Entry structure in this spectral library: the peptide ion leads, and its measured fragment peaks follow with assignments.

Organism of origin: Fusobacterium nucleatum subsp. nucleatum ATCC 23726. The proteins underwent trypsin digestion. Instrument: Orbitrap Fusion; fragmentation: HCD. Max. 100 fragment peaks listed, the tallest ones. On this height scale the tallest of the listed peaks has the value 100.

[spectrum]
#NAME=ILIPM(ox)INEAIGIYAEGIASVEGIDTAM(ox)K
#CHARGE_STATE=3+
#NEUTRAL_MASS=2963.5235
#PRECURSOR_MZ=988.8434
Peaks
169.086 | 8
171.113 | 13
173.081 | 9
173.453 | 100
175.120 | 8
181.123 | 10
183.149 | 7
187.071 | 9
199.181 | 29 "a2"
201.087 | 15
201.124 | 11
204.134 | 13
207.113 | 15
217.082 | 9
217.107 | 13
227.176 | 83 "b2"
228.134 | 13
229.119 | 13
230.150 | 10 "y2-CH4SO"
235.108 | 27
240.134 | 13
244.093 | 9
245.096 | 18
254.151 | 12
258.109 | 15 "int AEG"
286.141 | 19 "int VEG"
294.149 | 24 "y2"
294.245 | 8
300.155 | 10 "int EGI"
311.172 | 9
312.155 | 11
315.131 | 11 "int NEA"
330.186 | 7
334.177 | 8 "int GIY"
340.260 | 19 "b3"
358.180 | 19 "int IPM(ox)"
364.152 | 21 "int YAE"
365.186 | 15 "y3"
380.147 | 7
402.235 | 23 "y4-CH4SO"
405.215 | 9 "int GIYA"
414.272 | 29
421.172 | 16 "int YAEG"
422.713 | 8
426.163 | 7
428.214 | 13 "int INEA"
433.208 | 11
440.214 | 11
454.230 | 7
466.234 | 37 "y4"
467.349 | 22
472.223 | 10 "int PM(ox)IN"
513.314 | 11
517.263 | 15 "y5-CH4SO"
523.413 | 12
534.253 | 8
581.261 | 23 "y5"
591.334 | 12
601.266 | 15 "int PM(ox)INE"
647.877 | 15
656.308 | 12
672.305 | 21 "int PM(ox)INEA"
687.370 | 26 "y7-CH4SO"
729.915 | 10
751.366 | 26 "y7"
757.384 | 7
758.394 | 8
769.389 | 16
785.388 | 28
816.411 | 27 "y8-CH4SO"
826.410 | 16
842.410 | 22
862.401 | 10 "y8-H2O"
880.408 | 31 "y8"
898.475 | 8
916.492 | 10
939.496 | 11
940.507 | 17
955.492 | 24
979.480 | 11 "y9"
990.586 | 9
995.558 | 8
1002.512 | 24 "y10-CH4SO"
1011.555 | 16 "b9"
1012.553 | 16 "b9 13C"
1020.561 | 10
1066.509 | 21 "y10"
1068.584 | 11
1073.547 | 41 "y11-CH4SO"
1103.565 | 8
1119.552 | 11
1120.535 | 7
1121.563 | 8
1137.545 | 40 "y11"
1165.657 | 13
1181.659 | 36 "b11"
1243.660 | 11 "y13-CH4SO"
1278.744 | 8
1294.745 | 12 "b12"
1307.655 | 9 "y13"
Estimated confidence: probable

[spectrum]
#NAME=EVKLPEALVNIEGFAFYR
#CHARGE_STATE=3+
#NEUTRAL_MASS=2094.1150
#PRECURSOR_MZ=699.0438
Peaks
158.092 | 4 "y1-NH3"
171.113 | 3
173.454 | 30
175.119 | 17 "y1"
183.113 | 9
185.165 | 6 "int LV-CO"
187.071 | 4 "int EG"
200.103 | 4
200.139 | 18 "int NI-CO"
201.123 | 13 "a2"
205.097 | 5 "int GF"
206.092 | 3
211.107 | 3 "b2-H2O"
213.160 | 5 "int LV"
214.119 | 13 "int VN"
215.139 | 7 "int IE-CO"
219.113 | 4 "int FA"
227.103 | 10 "int PE"
228.134 | 8 "int NI"
229.119 | 3 "b2"
243.134 | 5 "int IE"
276.135 | 7 "int GFA"
282.181 | 6
283.144 | 4 "int FY-CO"
298.140 | 18 "int PEA"
300.156 | 4 "int IEG"
311.140 | 3 "int FY"
314.146 | 3
321.156 | 13 "y2-NH3"
327.203 | 7 "int LVN"
334.141 | 3 "int EGF"
338.183 | 10 "y2"
339.204 | 4 "b3-H2O"
357.177 | 4 "int NIE"
357.213 | 5 "b3"
375.212 | 4 "b7-H2O^2"
382.209 | 5
383.229 | 6
387.166 | 5
410.204 | 3
410.240 | 3
411.225 | 24 "int LPEA"
426.764 | 3
427.230 | 3
434.277 | 5
440.762 | 5 "b8^2"
452.287 | 15 "b4-H2O"
468.225 | 7 "y3-NH3"
470.298 | 13 "b4"
482.298 | 3
485.252 | 12 "y3"
496.314 | 3
510.293 | 8 "int PEALV"
523.325 | 4
524.309 | 5
539.320 | 13
541.332 | 3
556.289 | 20 "y4"
565.372 | 3
573.282 | 3
624.337 | 6 "int PEALVN"
636.336 | 3
639.337 | 3
652.404 | 14
666.385 | 5
678.383 | 7 "b6-H2O"
696.395 | 3 "b6"
703.359 | 15 "y5"
737.421 | 5
743.352 | 3 "y6-NH3"
744.462 | 7
749.421 | 26 "b7-H2O"
751.473 | 4
760.380 | 99 "y6"
767.432 | 30 "b7"
779.469 | 5
834.513 | 3
844.490 | 3
852.518 | 6 "a8"
857.549 | 8
862.505 | 25 "b8-H2O"
865.516 | 5
866.504 | 3
871.412 | 13 "y7-H2O"
872.405 | 7
880.517 | 23 "b8"
889.423 | 100 "y7"
899.411 | 4
970.632 | 3
979.583 | 4 "b9"
1002.507 | 29 "y8"
1012.492 | 4
1075.617 | 5 "b10-H2O"
1093.626 | 10 "b10"
1099.526 | 13 "y9-NH3"
1116.550 | 49 "y9"
1127.521 | 5
1185.570 | 5
1198.592 | 5 "y10-NH3"
1215.620 | 9 "y10"
Estimated confidence: secure

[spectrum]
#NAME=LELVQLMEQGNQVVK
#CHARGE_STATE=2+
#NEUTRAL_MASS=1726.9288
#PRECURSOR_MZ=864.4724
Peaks
147.113 | 11 "y1"
159.092 | 14
171.113 | 2
173.129 | 4
173.455 | 14
175.119 | 8
185.165 | 12 "int LV-CO"
197.129 | 3
199.108 | 4
200.140 | 4 "int VQ-CO"
201.124 | 7
213.160 | 9 "int LV"
214.155 | 5 "int QL-CO"
215.139 | 22 "a2"
217.082 | 7
219.150 | 2
225.124 | 3 "b2-H2O"
227.103 | 7
228.135 | 15 "int VQ"
229.119 | 3
233.165 | 3
242.151 | 8 "int QL"
243.134 | 100 "b2"
246.182 | 9 "y2"
256.130 | 4
258.110 | 3 "int EQ"
261.091 | 4 "int ME"
274.104 | 4
290.162 | 17
293.114 | 4
298.119 | 3
300.131 | 11 "int QGN"
308.172 | 12
311.198 | 3
338.208 | 2 "b3-H2O"
341.219 | 15 "int LVQ"
342.178 | 3 "int NQV"
342.203 | 4 "int ELV"
345.250 | 6 "y3"
356.165 | 4 "int LME-H2O"
356.219 | 40 "b3"
364.150 | 3
371.195 | 4
374.173 | 4 "int LME"
376.187 | 3
389.149 | 3 "int MEQ"
399.199 | 5 "int GNQV"
411.163 | 7
427.292 | 6 "a4"
428.188 | 3 "int QGNQ"
455.288 | 5 "b4"
456.285 | 4 "y4-NH3"
470.260 | 3 "int ELVQ"
473.309 | 5 "y4"
489.198 | 11
502.234 | 3 "int QLME"
510.231 | 4
522.194 | 4
539.222 | 3
574.288 | 3
583.346 | 3 "b5"
587.351 | 5 "y5"
597.362 | 4
602.283 | 4
610.327 | 3
621.263 | 3
638.288 | 3
644.374 | 18 "y6"
664.378 | 6
688.271 | 4
701.350 | 4
740.406 | 3
755.405 | 9 "y7-NH3"
772.432 | 9 "y7"
778.422 | 3
787.342 | 4
796.365 | 4
801.357 | 4
883.464 | 3 "y8-H2O"
884.462 | 4
900.434 | 3
901.473 | 15 "y8"
909.447 | 5
912.392 | 4
972.487 | 8
1008.515 | 5
1032.514 | 29 "y9"
1104.541 | 4
1128.565 | 3 "y10-NH3"
1138.598 | 4
1145.597 | 20 "y10"
1151.543 | 3
1233.590 | 5
1234.578 | 4
1250.613 | 3
1256.632 | 14 "y11-NH3"
1273.655 | 12 "y11"
1372.725 | 5 "y12"
1380.651 | 9
1479.721 | 5
Estimated confidence: secure

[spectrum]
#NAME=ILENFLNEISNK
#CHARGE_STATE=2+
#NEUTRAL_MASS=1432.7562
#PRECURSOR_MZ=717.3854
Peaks
129.102 | 40 "y1-H2O"
130.086 | 14 "y1-NH3"
136.076 | 10
143.118 | 10
147.113 | 27 "y1"
157.134 | 6
159.076 | 7
159.092 | 5
171.113 | 7
173.128 | 9
173.447 | 8
173.456 | 43
177.102 | 21
183.113 | 10
185.165 | 8
199.181 | 100 "a2"
201.124 | 12
205.098 | 35
207.113 | 6
213.087 | 5
215.139 | 20
219.113 | 6
226.083 | 10
226.119 | 11
227.176 | 46 "b2"
228.135 | 9
229.119 | 6
233.165 | 42
234.124 | 8
240.135 | 6
242.151 | 7
243.135 | 29
244.093 | 33
258.109 | 6
258.145 | 6
261.159 | 43 "y2"
262.119 | 8
276.135 | 29
289.188 | 6
296.197 | 6
312.157 | 6
313.152 | 6
329.223 | 6
330.181 | 11 "y3-H2O"
331.162 | 8 "y3-NH3"
339.168 | 5 "int LEN-H2O"
342.204 | 7
345.157 | 5
348.189 | 43 "y3"
355.199 | 6
356.219 | 5 "b3"
357.178 | 39 "int LEN"
372.178 | 6
373.152 | 12 "int ENF-H2O"
375.204 | 15 "int NFL"
386.204 | 7
387.188 | 9
391.163 | 13 "int ENF"
402.272 | 7
404.215 | 8
425.241 | 7
440.250 | 5
443.267 | 9 "y4-H2O"
459.225 | 11
461.274 | 27 "y4"
470.262 | 7 "b4"
476.253 | 8
486.237 | 5
487.219 | 6
503.284 | 7
504.247 | 16 "int LENF"
512.239 | 6
531.314 | 6
572.310 | 14 "y5-H2O"
590.319 | 16 "y5"
601.266 | 6
604.333 | 12
617.332 | 7 "b5"
618.292 | 10
641.282 | 7
660.358 | 6
686.352 | 5 "y6-H2O"
687.331 | 6 "y6-NH3"
691.382 | 5
692.384 | 6
704.360 | 40 "y6"
721.357 | 10
729.320 | 6
747.332 | 7
817.445 | 35 "y7"
861.472 | 17
931.515 | 10
964.513 | 17 "y8"
972.482 | 6
1060.553 | 16 "y9-H2O"
1061.573 | 18
1078.558 | 21 "y9"
1189.587 | 7 "y10-H2O"
1207.600 | 20 "y10"
1320.685 | 5 "y11"
Estimated confidence: secure

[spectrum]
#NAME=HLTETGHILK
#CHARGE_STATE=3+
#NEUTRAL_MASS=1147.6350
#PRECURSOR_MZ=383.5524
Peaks
110.071 | 100 "immonium H"
110.075 | 1
115.087 | 1
120.081 | 4
129.103 | 20 "y1-H2O"
130.087 | 20 "y1-NH3"
136.076 | 13
138.066 | 4
140.071 | 2
142.123 | 4
143.118 | 4
147.113 | 18 "y1"
150.067 | 1
152.107 | 1
158.093 | 4
166.062 | 2
167.082 | 1
167.093 | 5 "int GH-CO"
168.066 | 2
169.134 | 2
173.129 | 3
175.119 | 11
178.062 | 2
178.134 | 11
180.102 | 1
185.093 | 2
187.145 | 45 "y3^2"
195.088 | 15 "int GH"
197.129 | 3 "int LT-H2O"
199.072 | 1
199.181 | 4
203.103 | 5 "int TE-CO"
204.135 | 3
206.093 | 2
206.129 | 3
213.088 | 2 "int TE-H2O"
215.140 | 6 "int LT"
217.083 | 2
223.108 | 4
223.156 | 37 "a2"
231.098 | 3 "int TE"
234.124 | 1
242.187 | 1 "y2-H2O"
251.103 | 2
251.151 | 41 "b2"
255.674 | 3 "y4^2"
260.198 | 8 "y2"
268.141 | 2
278.126 | 3 "int TGH-H2O"
290.162 | 12
296.136 | 14 "int TGH"
301.130 | 3
308.173 | 11 "int GHI"
316.178 | 4
321.157 | 6
334.188 | 3 "b3-H2O"
338.183 | 2
346.225 | 5
352.199 | 7 "b3"
365.686 | 2
369.225 | 1
373.282 | 4 "y3"
374.692 | 9
379.174 | 4
381.225 | 2
388.689 | 3 "b7^2"
397.184 | 2
407.169 | 4
408.189 | 2
409.221 | 6 "int TGHI"
425.180 | 4 "int ETGH"
425.216 | 12
453.247 | 2 "a4"
463.231 | 2 "b4-H2O"
480.221 | 2
481.242 | 4 "b4"
492.258 | 3
498.232 | 5
508.217 | 3
510.269 | 2
510.342 | 1 "y4"
520.253 | 2
522.306 | 1
526.227 | 5
536.248 | 7
537.231 | 2
538.264 | 2
554.258 | 28
564.280 | 1 "b5-H2O"
567.363 | 2 "y5"
593.306 | 2
595.286 | 1
603.290 | 2
611.317 | 5 "a6"
621.301 | 8 "b6-H2O"
639.312 | 12 "b6"
667.343 | 5
668.411 | 2 "y6"
748.376 | 2 "a7"
776.371 | 2 "b7"
Estimated confidence: secure